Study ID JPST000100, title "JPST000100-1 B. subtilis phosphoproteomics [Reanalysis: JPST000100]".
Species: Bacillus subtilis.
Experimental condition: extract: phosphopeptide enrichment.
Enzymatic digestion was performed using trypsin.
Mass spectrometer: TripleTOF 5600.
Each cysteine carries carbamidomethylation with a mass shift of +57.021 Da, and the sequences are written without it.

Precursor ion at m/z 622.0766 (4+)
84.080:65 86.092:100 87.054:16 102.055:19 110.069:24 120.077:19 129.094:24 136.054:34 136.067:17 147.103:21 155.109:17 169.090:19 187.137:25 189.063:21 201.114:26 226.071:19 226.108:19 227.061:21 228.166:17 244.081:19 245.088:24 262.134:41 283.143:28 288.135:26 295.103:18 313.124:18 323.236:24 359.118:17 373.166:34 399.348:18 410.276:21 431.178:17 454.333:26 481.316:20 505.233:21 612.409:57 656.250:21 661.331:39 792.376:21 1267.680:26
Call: KVIISAPANEEDITIVMGVNEDK
Est. probability: 0.60
Neutral mass: 2484.277 Da
Matched peaks: 84.08 [imm(K-NH3)], 87.05 [imm(N)], 102.06 [imm(E)], 373.17 [y3-H2O], 454.33 [b4], 505.23 [y4], 612.41 [b6]